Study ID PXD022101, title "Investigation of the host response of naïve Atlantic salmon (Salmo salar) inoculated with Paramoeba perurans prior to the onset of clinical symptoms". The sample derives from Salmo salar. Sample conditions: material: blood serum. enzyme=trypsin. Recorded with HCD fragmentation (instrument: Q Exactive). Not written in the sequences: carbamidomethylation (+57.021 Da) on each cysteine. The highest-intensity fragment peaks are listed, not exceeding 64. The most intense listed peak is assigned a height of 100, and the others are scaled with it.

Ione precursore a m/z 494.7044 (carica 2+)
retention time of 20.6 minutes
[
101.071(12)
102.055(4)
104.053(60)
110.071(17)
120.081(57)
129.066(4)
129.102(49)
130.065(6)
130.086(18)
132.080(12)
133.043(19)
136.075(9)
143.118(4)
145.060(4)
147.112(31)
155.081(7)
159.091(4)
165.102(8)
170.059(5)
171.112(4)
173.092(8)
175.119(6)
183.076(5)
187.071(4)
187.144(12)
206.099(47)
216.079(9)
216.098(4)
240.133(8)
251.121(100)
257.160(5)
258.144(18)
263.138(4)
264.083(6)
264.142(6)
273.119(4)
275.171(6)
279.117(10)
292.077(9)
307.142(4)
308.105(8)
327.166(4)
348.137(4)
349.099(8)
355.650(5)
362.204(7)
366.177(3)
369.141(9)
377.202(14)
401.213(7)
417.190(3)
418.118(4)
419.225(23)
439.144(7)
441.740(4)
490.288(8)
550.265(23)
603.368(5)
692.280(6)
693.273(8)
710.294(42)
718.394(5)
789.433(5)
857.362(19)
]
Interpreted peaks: y1 = 147.112, y2 = 275.171, y3 = 362.204, y4 = 419.225, y5 = 550.265, y6 = 710.294, y6(2+) = 355.650, y7 = 857.362, b2 = 279.117, b3 = 439.144, y1-18 = 129.102, y1-17 = 130.086, y2-18 = 257.160, y2-17 = 258.144, y4-18 = 401.213, y6-18 = 692.280, y6-17 = 693.273, a2 = 251.121, int(GS) = 145.060, int(SQ) = 216.098, int(CM-28) = 264.083, int(GSQ) = 273.119, int(CM) = 292.077, int(FC) = 308.105, int(CMG) = 349.099, imm. Q = 101.071, imm. M = 104.053, imm. F = 120.081, imm. C(cam) = 133.043
Best candidate: MFCMGSQK
Chance of being right: 0.99
Next best: none
Molecular formula: C40H65N11O12S3; Monoisotopic mass: 987.3976 Da; Error: -3.4 ppm; Share of listed intensity explained: 68%; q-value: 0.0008